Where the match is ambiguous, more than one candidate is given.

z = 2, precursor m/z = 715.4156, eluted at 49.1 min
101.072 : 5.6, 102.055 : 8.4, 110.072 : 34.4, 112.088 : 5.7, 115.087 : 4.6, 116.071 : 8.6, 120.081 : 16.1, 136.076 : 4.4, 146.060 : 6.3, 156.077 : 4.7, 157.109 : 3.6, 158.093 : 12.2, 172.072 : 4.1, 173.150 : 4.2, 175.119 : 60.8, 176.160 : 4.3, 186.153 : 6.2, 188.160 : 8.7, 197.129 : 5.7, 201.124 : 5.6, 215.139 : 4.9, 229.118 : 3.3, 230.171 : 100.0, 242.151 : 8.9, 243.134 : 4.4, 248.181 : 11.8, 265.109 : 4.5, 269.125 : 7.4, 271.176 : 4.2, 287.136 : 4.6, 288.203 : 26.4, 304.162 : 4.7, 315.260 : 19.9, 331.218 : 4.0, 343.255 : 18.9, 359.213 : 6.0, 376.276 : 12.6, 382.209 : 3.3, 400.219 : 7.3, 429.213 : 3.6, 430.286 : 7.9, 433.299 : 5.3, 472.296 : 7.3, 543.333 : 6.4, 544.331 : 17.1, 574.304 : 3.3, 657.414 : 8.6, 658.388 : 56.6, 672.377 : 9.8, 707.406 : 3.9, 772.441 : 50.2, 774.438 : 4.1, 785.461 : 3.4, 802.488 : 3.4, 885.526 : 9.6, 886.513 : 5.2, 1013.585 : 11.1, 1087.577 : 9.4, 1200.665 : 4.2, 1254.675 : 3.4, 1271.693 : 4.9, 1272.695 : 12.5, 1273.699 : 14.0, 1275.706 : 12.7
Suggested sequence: [+229.1629]-LSNLDLQLER
Probability: 99%
Molecular formula: C59[13C]4H109N16[15N]O20; Calculated mass: 1428.8139 Da; Precursor error: +1.9 ppm; Bonds covered: 9 of 9; Organism: Mus musculus
Ion assignments: 175.119 (y1 +R), 304.162 (y2 +E), 658.388 (y5 +LQL), 1087.577 (y9), 343.255 (b1 +[+229.1629]-L), 430.286 (b2 +S), 544.331 (b3 +N), 657.414 (b4 +L), 772.441 (b5 +D), 885.526 (b6 +L), 1013.585 (b7 +Q), 157.109 (y1-H2O), 158.093 (y1-NH3), 287.136 (y2-NH3), 400.219 (y3-NH3), 315.260 (a1), 201.124 (int LD-CO), 215.139 (int LE-CO), 229.118 (int LD), 242.151 (int LQ), 243.134 (int LE), 101.072 (imm Q), 102.055 (imm E), 112.088 (imm R-NH3), 230.171 (cleaved tag)

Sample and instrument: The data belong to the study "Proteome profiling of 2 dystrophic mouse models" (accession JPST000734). Sample from Mus musculus. Sample conditions: strain: C57BL/6 background; material: tibialis anterior muscle; health: mixed: healthy and Duchenne muscular dystrophy models; multiplexed genotypes: wild type, mdx, mdx52 (3 mice each); fraction: IEF fraction 42. Proteolysis was carried out with trypsin. The mass spectrometer used was Q Exactive, with HCD as the fragmentation method.